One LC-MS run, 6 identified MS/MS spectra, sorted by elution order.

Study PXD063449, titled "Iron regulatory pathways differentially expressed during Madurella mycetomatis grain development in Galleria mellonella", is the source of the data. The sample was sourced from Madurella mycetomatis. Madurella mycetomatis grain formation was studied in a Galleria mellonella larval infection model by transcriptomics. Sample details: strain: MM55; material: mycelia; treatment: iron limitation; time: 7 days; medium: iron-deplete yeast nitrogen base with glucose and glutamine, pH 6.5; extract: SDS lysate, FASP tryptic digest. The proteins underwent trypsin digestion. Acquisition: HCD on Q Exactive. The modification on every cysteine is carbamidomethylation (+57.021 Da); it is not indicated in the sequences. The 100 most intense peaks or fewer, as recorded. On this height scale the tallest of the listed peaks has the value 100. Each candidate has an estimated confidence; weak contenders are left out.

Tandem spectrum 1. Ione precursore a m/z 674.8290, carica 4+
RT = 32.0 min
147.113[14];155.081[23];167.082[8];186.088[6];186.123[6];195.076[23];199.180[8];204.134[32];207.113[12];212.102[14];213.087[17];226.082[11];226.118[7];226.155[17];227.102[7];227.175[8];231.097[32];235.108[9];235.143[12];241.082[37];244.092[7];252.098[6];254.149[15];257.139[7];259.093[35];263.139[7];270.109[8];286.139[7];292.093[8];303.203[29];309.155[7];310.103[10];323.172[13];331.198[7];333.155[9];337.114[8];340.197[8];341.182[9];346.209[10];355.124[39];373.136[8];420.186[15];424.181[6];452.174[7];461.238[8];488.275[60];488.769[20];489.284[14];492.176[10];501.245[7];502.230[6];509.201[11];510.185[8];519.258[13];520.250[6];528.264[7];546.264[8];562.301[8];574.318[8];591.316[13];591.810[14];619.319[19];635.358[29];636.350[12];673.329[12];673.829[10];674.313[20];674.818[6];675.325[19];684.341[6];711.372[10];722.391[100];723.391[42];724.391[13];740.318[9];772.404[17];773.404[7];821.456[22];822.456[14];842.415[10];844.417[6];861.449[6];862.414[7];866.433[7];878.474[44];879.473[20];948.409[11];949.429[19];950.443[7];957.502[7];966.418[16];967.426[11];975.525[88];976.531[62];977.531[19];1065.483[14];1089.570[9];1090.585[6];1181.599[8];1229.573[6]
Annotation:
- y1, 147.113
- y4, 346.209
- y5, 461.238
- y6, 574.318
- y7, 711.372
- y8, 842.415
- y11, 1181.599
- y11 2+, 591.316
- y13 2+, 684.341
- b7, 740.318
- b9, 966.418
- b10, 1065.483
- b5-H2O, 520.250
- b9-H2O, 948.409
- b9 isotope, 967.426
Best match: EGLTHDSPEVYVGEPNKMHLDGAAK at M+2 (confidence 90%)
Mods: none
Molecular formula: C116H180N32O40S
Residues whose order the peaks leave open: E1-S7, P8-E9, Y11-V12, G13-E14, P15-K17, G22-A24

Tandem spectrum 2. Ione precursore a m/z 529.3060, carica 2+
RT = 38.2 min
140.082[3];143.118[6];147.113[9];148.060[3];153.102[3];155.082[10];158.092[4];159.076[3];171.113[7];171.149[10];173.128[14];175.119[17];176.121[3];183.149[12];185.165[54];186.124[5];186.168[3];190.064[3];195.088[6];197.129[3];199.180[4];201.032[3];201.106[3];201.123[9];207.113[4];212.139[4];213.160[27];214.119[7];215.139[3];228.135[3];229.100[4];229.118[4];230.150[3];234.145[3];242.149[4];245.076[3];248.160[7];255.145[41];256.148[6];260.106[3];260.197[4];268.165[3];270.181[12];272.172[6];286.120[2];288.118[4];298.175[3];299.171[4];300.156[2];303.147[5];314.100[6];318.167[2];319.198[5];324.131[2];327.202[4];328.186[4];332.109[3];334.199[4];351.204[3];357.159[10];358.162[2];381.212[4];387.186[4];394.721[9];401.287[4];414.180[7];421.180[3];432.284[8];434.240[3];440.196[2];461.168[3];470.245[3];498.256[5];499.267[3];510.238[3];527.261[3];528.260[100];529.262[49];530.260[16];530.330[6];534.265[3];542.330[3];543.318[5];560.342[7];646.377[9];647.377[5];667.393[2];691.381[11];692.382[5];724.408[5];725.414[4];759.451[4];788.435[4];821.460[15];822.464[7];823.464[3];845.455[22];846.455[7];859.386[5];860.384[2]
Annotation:
- y1, 147.113
- y2, 248.160
- y3, 319.198
- y4, 432.284
- y5, 560.342
- y6, 691.381
- y7, 788.435
- y7 2+, 394.721
- y8, 845.455
- b2, 213.160
- b3, 270.181
- y2-H2O, 230.150
- y5-H2O, 542.330
- y5-NH3, 543.318
- a2, 185.165
- LGP internal, 268.165
- GPM internal, 286.120
- PMQ internal, 357.159
- GPMQ internal, 414.180
- PMQL internal, 470.245
- a2 isotope, 186.168
- PMQ internal isotope, 358.162
- y6 isotope, 692.382
- y8 isotope, 846.455
Best match: VLGPMQLATK (confidence 99%)
Mods: none
Molecular formula: C47H84N12O13S
Error: -2.6 ppm
Specificity: one end was not made by the enzyme
Residues whose order the peaks leave open: V1-L2

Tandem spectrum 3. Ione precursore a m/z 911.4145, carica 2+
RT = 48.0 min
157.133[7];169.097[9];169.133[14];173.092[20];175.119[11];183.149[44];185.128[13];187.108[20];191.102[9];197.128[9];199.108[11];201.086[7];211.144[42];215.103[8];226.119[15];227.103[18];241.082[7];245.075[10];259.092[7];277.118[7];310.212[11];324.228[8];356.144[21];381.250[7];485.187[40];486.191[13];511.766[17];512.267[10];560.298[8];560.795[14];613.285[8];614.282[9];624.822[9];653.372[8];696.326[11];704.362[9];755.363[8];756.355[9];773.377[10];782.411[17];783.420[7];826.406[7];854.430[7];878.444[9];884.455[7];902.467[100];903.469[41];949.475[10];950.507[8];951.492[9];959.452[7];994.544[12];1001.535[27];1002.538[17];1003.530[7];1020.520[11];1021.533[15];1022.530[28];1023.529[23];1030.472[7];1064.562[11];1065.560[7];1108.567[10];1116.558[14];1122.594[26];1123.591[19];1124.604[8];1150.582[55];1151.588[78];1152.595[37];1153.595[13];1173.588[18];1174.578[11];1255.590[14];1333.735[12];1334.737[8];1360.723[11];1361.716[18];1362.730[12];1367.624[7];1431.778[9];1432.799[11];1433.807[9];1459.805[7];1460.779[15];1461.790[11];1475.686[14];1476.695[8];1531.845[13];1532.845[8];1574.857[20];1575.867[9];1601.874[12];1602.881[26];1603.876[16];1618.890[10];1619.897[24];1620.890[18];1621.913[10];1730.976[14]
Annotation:
- y1, 175.119
- y7, 704.362
- y9, 902.467
- y10, 1001.535
- y11, 1116.558
- y12, 1173.588
- y16, 1475.686
- b2, 215.103
- y9-H2O, 884.455
- a2, 187.108
- y9 isotope, 903.469
- y10 isotope, 1002.538
- y16 isotope, 1476.695
Best match: DVMGGGMGDVPTGSLQSGR at M+1 (confidence 90%)
Mods: none
Molecular formula: C72H121N23O28S2
Residues whose order the peaks leave open: D1-V2, G4-M7, P11-T12, G13-G18

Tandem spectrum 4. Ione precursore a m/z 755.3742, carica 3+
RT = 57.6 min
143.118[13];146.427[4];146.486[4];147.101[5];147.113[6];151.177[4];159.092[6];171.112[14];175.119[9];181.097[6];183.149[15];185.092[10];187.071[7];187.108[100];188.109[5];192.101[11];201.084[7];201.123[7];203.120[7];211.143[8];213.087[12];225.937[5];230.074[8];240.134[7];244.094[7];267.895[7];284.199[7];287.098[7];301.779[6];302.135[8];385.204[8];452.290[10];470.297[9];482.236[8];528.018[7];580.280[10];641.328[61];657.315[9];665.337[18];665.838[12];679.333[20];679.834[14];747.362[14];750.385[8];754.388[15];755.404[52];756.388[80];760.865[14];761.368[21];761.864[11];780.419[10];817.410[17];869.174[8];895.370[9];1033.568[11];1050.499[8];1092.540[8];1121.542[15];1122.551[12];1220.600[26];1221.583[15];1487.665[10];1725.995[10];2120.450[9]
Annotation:
- y2, 187.108
- y3, 302.135
- b2, 171.112
- b4, 385.204
- b10, 1092.540
- b11, 1220.600
- b12 2+, 679.333
- b13 2+, 760.865
- b14 2+, 817.410
- a2, 143.118
- y2 isotope, 188.109
- b12 2+ isotope, 679.834
- b13 2+ isotope, 761.368
- b13 2+ 2nd isotope, 761.864
Best match: GIVDQLHSQNQHYIVMVDPA (confidence 90%)
Mods: none
Molecular formula: C99H154N28O31S
Error: -2.1 ppm
Specificity: one end was not made by the enzyme
Residues whose order the peaks leave open: G1-I2, V3-D4, Q5-N10, V15-V17, P19-A20

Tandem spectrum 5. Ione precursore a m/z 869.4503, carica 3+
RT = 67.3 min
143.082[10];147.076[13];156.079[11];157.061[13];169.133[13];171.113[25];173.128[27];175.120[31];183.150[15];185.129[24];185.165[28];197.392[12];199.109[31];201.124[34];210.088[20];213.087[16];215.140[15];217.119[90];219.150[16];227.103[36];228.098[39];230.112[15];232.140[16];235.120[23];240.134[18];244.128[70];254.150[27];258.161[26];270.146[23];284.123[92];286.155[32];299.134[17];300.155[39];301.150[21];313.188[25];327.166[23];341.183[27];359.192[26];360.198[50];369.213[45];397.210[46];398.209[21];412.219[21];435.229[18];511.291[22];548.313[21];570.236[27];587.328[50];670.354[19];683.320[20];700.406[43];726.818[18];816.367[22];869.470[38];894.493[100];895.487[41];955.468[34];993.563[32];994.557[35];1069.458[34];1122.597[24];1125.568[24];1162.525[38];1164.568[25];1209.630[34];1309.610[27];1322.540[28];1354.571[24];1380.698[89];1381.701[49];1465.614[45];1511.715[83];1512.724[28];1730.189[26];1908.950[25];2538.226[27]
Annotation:
- y1, 175.120
- y2, 232.140
- y4, 360.198
- y6, 587.328
- y7, 700.406
- y9, 894.493
- y10, 993.563
- y11, 1122.597
- y12, 1209.630
- y14, 1380.698
- y15, 1511.715
- b4, 359.192
- y3-NH3, 286.155
- b3-H2O, 228.098
- b4-H2O, 341.183
- b5-H2O, 412.219
- b6-H2O, 511.291
- PEG internal, 284.123
- EGL internal, 300.155
- GLPE internal, 397.210
- y14 isotope, 1381.701
- y15 isotope, 1512.724
Best match: ASSLAVGLPEGLMGNSEVGHLNIGAGR (confidence 90%)
Mods: none
Molecular formula: C110H184N34O37S
Error: +0.3 ppm
Specificity: one end was not made by the enzyme
Residues whose order the peaks leave open: A1-L4, A5-L12, G14-N15, G19-H20, N22-I23, G24-A25

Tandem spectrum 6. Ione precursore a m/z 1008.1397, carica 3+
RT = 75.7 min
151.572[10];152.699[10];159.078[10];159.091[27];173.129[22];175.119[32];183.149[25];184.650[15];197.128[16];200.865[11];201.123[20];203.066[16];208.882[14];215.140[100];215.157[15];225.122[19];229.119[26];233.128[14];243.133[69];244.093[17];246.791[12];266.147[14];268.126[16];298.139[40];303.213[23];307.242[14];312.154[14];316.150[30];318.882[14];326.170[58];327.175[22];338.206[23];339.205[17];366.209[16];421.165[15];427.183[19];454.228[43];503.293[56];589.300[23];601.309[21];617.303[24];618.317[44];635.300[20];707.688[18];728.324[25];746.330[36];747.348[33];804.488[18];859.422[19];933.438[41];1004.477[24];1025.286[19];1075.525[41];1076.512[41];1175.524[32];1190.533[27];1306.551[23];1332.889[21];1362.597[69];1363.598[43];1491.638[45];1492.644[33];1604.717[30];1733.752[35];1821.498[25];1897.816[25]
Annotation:
- y1, 175.119
- y2, 303.213
- y4, 503.293
- y5, 618.317
- y6, 747.348
- y7, 933.438
- y8, 1004.477
- y9, 1075.525
- y10, 1190.533
- y12, 1362.597
- y13, 1491.638
- y13 2+, 746.330
- y14, 1604.717
- y15, 1733.752
- y20 2+, 1175.524
- b2, 243.133
- b2-H2O, 225.122
- b3-H2O, 338.206
- a2, 215.140
- SL-CO internal, 173.129
- SL internal, 201.123
- DS internal, 203.066
- ID internal, 229.119
- DQ internal, 244.093
- IDS-H2O internal, 298.139
- IDS internal, 316.150
- PLD internal, 326.170
- PLDQ internal, 454.228
- immonium W, 159.091
- PLD internal isotope, 327.175
- y12 isotope, 1363.598
- y13 isotope, 1492.644
Best match: ELIDSLPLDQYEIEGDDAAWEDAEKR at M+2 (confidence 99%)
Mods: none
Molecular formula: C131H198N32O50
Residues whose order the peaks leave open: E1-L2, I3-L6, P7-Y11, G15-D16, A23-E24